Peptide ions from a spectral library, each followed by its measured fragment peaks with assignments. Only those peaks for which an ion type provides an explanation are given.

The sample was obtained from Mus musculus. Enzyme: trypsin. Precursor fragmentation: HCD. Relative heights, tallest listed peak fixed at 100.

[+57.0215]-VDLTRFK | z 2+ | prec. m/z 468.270
120.081	24	imm(F)
129.102	100	a1
130.086	8	y1-NH3
147.113	8	y1
244.129	5	a2
272.124	9	b2
294.181	2	y2
371.240	2	internal-LTR
450.282	2	y3
486.267	3	internal-DLTR
534.303	2	y4-NH3
551.330	10	y4
647.386	3	y5-NH3
664.414	26	y5
761.431	3	y6-H2O
762.416	4	y6-NH3
779.441	33	y6
Estimated confidence: 0.90

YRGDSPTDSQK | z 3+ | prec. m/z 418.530
101.071	23	imm(Q)
129.102	100	y1-H2O
130.086	40	y1-NH3
136.076	20	imm(Y)
147.113	44	y1
216.098	6	internal-SQ
217.082	6	internal-TD
257.161	8	y2-H2O
258.145	13	y2-NH3
303.145	15	b2-NH3
320.171	7	b2
362.203	16	y3
477.231	10	y4
492.220	53	b4
551.258	17	a5
561.242	12	b5-H2O
578.279	12	y5
579.252	36	b5
Estimated confidence: 0.99

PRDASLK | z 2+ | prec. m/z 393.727
129.102	96	y1-H2O
130.086	100	y1-NH3
147.113	75	y1
237.135	7	b2-NH3
254.161	25	b2
260.197	7	y2
341.194	5	a3
352.162	9	b3-NH3
369.188	16	b3
412.230	6	a4
423.199	6	b4-NH3
440.225	13	b4
499.262	30	a5
509.247	34	b5-H2O
510.233	5	b5-NH3
527.258	73	b5
612.347	87	a6
622.331	6	b6-H2O
640.341	20	b6
Estimated confidence: 0.98